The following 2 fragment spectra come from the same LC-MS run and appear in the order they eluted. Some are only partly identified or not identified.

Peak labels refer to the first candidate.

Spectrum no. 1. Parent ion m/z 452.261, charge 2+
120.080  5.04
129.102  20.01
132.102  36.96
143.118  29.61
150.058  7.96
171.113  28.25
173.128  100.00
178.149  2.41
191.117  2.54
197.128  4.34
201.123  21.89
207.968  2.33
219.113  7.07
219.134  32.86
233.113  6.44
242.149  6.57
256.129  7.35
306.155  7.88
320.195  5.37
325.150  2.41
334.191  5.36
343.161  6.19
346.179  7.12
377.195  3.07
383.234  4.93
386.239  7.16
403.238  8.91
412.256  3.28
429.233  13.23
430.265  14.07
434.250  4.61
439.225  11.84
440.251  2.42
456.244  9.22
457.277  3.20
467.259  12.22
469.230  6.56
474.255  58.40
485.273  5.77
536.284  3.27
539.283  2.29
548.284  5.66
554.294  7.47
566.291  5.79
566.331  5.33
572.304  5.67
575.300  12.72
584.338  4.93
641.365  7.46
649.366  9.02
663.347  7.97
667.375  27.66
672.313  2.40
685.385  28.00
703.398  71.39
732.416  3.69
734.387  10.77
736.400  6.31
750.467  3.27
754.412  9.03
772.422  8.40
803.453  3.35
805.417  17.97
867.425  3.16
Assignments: 132.102 y1, 219.134 y2, 474.255 y5, 575.300 y6, 703.398 y7, 201.123 b2, 430.265 b4, 584.338 b6, 685.385 b7, 772.422 b8, 456.244 y5-18, 412.256 b4-18, 566.331 b6-18, 667.375 b7-18, 334.191 b7-18^2+, 754.412 b8-18, 173.128 a2, 256.129 internal TPG, 343.161 internal PGTS
What it could be: {"SLKTPGTSL": "95%"}
PTMs: none | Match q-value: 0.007 | Organism: Homo sapiens | Order taken from the database: S1-L2, P5-G6

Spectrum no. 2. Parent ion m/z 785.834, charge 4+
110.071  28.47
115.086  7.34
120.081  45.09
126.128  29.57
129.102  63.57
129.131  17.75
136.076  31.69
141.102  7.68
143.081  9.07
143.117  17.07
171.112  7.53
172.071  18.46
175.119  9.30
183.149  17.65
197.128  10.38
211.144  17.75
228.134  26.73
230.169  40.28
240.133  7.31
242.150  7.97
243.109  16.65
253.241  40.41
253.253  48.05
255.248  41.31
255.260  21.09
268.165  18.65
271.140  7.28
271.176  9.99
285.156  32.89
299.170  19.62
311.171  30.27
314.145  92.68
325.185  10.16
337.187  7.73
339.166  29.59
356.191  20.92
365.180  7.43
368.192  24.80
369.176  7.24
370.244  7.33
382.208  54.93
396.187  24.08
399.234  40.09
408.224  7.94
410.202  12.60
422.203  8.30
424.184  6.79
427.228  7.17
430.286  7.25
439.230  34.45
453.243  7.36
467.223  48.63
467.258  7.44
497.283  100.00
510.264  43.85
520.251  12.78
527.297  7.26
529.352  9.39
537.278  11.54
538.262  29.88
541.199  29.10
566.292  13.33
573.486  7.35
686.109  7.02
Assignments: none
What it could be: none found

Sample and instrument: Sample species: Homo sapiens. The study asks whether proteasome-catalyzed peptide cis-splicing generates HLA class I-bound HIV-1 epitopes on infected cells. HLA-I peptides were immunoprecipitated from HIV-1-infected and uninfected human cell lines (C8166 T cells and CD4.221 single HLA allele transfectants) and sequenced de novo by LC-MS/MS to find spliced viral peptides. Conditions of this sample: strain: CD4.221 HLA-C*03:03 transfectant; material: B cell line cells; treatment: HIV-1 NL4-3 infection; extract: HLA class I-bound peptides (W6/32 immunoprecipitation). Measurement was carried out with no protease digestion. Acquired on Orbitrap Fusion Lumos.